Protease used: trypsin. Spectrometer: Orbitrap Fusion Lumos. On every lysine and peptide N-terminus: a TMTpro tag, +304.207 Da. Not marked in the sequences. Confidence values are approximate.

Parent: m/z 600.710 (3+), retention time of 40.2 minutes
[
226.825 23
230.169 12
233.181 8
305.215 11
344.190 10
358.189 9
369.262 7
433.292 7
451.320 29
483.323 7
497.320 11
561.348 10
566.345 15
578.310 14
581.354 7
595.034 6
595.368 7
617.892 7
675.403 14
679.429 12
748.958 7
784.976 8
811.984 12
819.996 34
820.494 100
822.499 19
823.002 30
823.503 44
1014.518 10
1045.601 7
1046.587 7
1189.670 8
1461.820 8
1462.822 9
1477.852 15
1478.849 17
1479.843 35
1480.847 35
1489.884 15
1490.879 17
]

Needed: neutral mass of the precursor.
Evaluating 3 × (m/z − 1.00728) gives 1799.108 Da.

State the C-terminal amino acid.
Lysine [K].

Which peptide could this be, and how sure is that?
1) KQQQLDK	99%

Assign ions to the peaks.
cleaved tag = 305.215 | b1(2+) = 369.262 | b2(2+) = 433.292 | y1 = 451.320 | b3(2+) = 497.320 | b4(2+) = 561.348 | y2 = 566.345 | precursor-NH3(3+) = 595.034 | precursor-NH3(3+) iso1 = 595.368 | b5(2+) = 617.892 | b6(2+) = 675.403 | y3 = 679.429 | y6-H2O = 1045.601 | y6-NH3 = 1046.587